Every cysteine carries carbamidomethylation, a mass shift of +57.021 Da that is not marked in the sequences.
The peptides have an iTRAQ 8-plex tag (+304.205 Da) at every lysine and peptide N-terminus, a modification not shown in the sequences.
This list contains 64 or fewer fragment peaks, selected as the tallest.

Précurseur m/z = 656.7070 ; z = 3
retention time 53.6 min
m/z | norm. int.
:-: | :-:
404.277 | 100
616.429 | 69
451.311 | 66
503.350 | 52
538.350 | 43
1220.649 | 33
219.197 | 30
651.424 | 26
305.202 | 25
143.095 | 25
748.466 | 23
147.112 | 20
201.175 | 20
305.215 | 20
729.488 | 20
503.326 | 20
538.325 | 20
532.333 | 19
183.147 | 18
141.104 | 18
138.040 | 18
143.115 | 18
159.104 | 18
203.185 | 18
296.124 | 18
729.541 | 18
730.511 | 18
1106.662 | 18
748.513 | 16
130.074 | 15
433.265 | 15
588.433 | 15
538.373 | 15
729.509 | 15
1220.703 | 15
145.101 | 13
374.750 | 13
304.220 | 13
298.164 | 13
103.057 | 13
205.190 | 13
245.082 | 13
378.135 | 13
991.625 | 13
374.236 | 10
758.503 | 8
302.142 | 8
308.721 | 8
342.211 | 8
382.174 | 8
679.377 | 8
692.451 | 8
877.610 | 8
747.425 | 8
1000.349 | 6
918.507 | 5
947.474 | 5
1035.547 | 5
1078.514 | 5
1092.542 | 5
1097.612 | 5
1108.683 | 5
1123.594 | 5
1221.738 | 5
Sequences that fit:
1) VVLLFDDNPLSK (prob. 99%)
Cleavages seen: 10 of 11
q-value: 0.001
Neutral mass: 1967.099 Da
Residues whose order the peaks leave open: F5-D6
Fragment annotation:
451.311  y1
538.350  y2
651.424  y3
374.750  y4++
404.277  b1
503.350  b2
616.429  b3
729.509  b4
991.625  b6
1106.662  b7
1220.703  b8
588.433  a3
305.215  intact tag

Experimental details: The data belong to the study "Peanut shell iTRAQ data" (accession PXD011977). This one is from Arachis hypogaea. Experimental condition: run type: fraction series; material: shell; extract: high-pH reversed-phase peptide fraction; itraq channels: mixed treatment conditions. Protease for the digest: trypsin. The measurements were made on TripleTOF 5600.